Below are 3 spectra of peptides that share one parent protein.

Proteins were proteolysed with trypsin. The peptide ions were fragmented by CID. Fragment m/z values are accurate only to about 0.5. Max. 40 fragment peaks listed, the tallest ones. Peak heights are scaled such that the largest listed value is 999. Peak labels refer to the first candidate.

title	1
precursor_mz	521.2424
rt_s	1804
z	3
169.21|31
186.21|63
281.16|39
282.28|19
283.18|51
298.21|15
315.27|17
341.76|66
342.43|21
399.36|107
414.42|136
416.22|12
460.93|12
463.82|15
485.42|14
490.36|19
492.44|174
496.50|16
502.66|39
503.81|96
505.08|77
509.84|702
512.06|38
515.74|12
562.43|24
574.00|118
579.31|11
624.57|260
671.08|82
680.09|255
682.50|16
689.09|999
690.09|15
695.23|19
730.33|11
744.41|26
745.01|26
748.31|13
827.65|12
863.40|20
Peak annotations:
341.76	y6 2+
399.36	y7 2+
492.44	y9 2+
574.00	y10 2+
624.57	y11 2+
689.09	y12 2+
186.21	b2
680.09	y12-H2O 2+
169.21	b2-NH3
Proposed sequence: GQETYGEDPTHISK (99%)

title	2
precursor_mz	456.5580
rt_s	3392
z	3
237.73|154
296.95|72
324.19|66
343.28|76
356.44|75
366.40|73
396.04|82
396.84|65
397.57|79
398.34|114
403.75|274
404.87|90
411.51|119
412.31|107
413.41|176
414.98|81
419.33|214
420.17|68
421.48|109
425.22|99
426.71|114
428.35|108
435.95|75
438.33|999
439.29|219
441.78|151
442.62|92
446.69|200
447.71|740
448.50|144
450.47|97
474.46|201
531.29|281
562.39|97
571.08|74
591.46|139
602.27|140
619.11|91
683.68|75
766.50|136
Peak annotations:
474.46	y4
237.73	y4 2+
531.29	y5
602.27	y6
403.75	y8 2+
591.46	y11 2+
562.39	b5
766.50	b7
419.33	b8 2+
447.71	b9 2+
366.40	y7-H2O 2+
Proposed sequence: ADIYVGFAGPDSR (99%)

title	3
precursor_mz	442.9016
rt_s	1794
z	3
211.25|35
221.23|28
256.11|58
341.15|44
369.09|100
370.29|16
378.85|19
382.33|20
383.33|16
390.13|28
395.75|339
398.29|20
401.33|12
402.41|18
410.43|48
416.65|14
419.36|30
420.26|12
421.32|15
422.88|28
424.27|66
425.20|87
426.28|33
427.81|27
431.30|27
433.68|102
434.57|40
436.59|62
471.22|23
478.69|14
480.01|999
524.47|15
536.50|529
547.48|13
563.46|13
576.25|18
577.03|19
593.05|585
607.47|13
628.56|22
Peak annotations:
480.01	y9 2+
536.50	y10 2+
593.05	y11 2+
395.75	y11 3+
628.56	y12 2+
256.11	b3
369.09	b4
Proposed sequence: AALIGNYHGTPGR (95%)

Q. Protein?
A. Beta-glucosidase (SAMN02745229_01025, A0A1M5WEZ6, Butyrivibrio fibrisolvens).

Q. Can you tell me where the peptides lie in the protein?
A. GQETYGEDPTHISK (123-136), AALIGNYHGTPGR (370-382), ADIYVGFAGPDSR (674-686).

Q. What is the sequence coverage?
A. Coverage by residue: 40 of 702 (6%).